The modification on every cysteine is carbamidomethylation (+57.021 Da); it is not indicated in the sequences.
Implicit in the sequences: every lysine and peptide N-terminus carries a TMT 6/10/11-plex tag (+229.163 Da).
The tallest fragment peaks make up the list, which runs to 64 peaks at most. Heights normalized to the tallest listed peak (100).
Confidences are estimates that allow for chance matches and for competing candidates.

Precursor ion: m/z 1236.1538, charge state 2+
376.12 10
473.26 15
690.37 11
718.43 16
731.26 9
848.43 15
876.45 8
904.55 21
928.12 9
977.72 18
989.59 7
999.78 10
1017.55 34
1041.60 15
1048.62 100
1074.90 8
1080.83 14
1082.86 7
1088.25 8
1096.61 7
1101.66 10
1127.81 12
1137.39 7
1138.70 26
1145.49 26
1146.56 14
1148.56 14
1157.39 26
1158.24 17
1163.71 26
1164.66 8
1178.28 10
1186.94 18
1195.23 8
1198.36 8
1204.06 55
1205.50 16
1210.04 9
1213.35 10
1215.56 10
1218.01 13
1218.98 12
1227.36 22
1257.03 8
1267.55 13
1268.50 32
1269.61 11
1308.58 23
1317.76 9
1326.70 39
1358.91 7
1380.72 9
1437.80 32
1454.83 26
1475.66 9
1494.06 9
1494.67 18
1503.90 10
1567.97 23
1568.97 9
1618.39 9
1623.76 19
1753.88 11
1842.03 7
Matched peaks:
m/z 376.12: y1
m/z 473.26: b2
m/z 690.37: a5
m/z 718.43: b5
m/z 848.43: y3
m/z 876.45: a6
m/z 904.55: b6
m/z 928.12: y11²⁺
m/z 977.72: y4
m/z 989.59: a7
m/z 1017.55: b7
m/z 1048.62: b14²⁺
m/z 1145.49: b8
m/z 1146.56: b8 isotope
m/z 1163.71: y6
m/z 1164.66: y6 isotope
m/z 1227.36: precursor-H2O²⁺
m/z 1308.58: b9
m/z 1326.70: y7
m/z 1437.80: y8-NH3
m/z 1454.83: y8
m/z 1494.67: b11
m/z 1567.97: y9
m/z 1568.97: y9 isotope
m/z 1623.76: b12
m/z 1753.88: y10
Matches:
  NESGTWIQYGEEKDK (0.99)
PTMs: only the fixed ones
Precursor mass error: -0.7 ppm
Intensity explained: 53%

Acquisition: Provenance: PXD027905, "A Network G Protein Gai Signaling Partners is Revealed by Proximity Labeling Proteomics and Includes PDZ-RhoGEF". Species sampled: Homo sapiens. Enzyme used for proteolysis: trypsin. MS instrument: Orbitrap Fusion | fragmentation: CID. Expect fragment mass errors of up to 0.5 m/z.